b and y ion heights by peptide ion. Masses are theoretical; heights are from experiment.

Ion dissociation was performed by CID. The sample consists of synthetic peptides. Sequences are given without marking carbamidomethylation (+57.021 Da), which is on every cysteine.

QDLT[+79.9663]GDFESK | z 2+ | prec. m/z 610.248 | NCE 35
234.145[34%] <y2>, 244.093[7%] <b2>, 313.145[3%] <y5^2+>, 357.177[8%] <b3>, 363.187[11%] <y3>
432.163[2%] <y7^2+>, 488.705[12%] <y8^2+>, 510.256[100%] <y4>, 538.191[5%] <b4>, 546.218[25%] <y9^2+>
595.212[25%] <b5>, 625.283[13%] <y5>, 682.304[62%] <y6>, 710.239[8%] <b6>, 857.308[3%] <b7>
863.318[22%] <y7>, 976.402[13%] <y8>, 986.350[8%] <b8>, 1073.382[8%] <b9>, 1091.429[3%] <y9>

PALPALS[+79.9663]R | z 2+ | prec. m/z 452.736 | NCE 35
169.097[5%] <b2>, 282.181[10%] <b3>, 404.210[100%] <y7^2+>, 526.238[3%] <y4>, 623.291[10%] <y5>
736.375[2%] <y6>

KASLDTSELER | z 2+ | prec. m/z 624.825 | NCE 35
175.119[1%] <y1>, 200.139[9%] <b2>, 287.171[5%] <b3>, 304.162[4%] <y2>, 400.255[9%] <b4>
417.246[20%] <y3>, 515.282[37%] <b5>, 525.259[2%] <y9^2+>, 537.769[1%] <b10^2+>, 546.288[17%] <y4>
560.778[2%] <y10^2+>, 616.330[97%] <b6>, 633.320[17%] <y5>, 703.362[2%] <b7>, 734.368[91%] <y6>
832.405[15%] <b8>, 849.395[73%] <y7>, 945.489[5%] <b9>, 962.479[26%] <y8>, 1049.511[100%] <y9>
1074.531[26%] <b10>, 1120.548[88%] <y10>